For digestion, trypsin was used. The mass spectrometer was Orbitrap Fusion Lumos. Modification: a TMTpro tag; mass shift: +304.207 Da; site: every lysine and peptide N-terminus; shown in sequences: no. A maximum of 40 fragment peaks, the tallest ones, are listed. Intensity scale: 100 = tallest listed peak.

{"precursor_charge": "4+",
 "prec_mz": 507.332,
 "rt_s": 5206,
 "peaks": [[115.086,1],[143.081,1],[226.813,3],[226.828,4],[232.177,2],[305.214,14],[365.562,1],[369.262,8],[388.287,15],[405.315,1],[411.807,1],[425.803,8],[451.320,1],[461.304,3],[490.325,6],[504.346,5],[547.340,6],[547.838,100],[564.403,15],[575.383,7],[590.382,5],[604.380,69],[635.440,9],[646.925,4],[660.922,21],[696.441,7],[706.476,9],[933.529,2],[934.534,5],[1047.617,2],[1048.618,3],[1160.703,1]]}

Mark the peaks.
115.086,int. AA-CO
143.081,int. AA
305.214,tag ion
369.262,b1^2
425.803,b2^2
490.325,b3^2
504.346,int. AK
547.838,b4^2
564.403,y2
575.383,int. AAK
604.380,b5^2
635.440,y3
660.922,b6^2
696.441,b7^2
706.476,y4

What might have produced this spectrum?
KLEDLLAAKL 0.99

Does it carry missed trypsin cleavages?
Yes, 2; the enzyme did not cut after K1 and K9.

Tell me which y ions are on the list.
y2, y3 and y4.